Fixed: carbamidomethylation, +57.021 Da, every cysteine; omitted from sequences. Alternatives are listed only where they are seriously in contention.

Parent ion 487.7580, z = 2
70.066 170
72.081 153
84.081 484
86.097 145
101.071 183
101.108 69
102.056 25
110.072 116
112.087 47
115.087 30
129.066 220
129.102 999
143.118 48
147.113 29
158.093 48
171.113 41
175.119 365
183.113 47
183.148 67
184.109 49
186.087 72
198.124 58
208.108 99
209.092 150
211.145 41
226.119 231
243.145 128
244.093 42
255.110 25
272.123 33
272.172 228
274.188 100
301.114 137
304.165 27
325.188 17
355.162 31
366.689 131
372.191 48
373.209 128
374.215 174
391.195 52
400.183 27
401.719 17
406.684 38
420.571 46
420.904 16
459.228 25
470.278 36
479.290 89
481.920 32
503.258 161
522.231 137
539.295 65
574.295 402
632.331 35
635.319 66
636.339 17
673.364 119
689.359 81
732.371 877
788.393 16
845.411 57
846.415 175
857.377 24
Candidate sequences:
1. KNPIMSER	secure, 99%
Modified residues: none
Calculated mass: 973.5015 Da
Error: -0.1 ppm
Explained intensity: 41%
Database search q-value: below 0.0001
Taxon: Frankia alni
Neutral mass: 973.501 Da
Explained peaks:
70.066 → immonium P
84.081 → immonium K-NH3
86.097 → immonium L/I
101.108 → a1
102.056 → immonium E
112.087 → immonium R-NH3
158.093 → y1-NH3
175.119 → y1
226.119 → b2-NH3
243.145 → b2
304.165 → y2
325.188 → int(NPI)
366.689 → y6^2
391.195 → y3
522.231 → y4
635.319 → y5
732.371 → y6
846.415 → y7

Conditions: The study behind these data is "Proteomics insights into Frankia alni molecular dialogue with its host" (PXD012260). The analysed material came from Frankia alni ACN14a. The sample: strain: ACN14a. The sample was digested using trypsin. The peptides were measured on Q Exactive.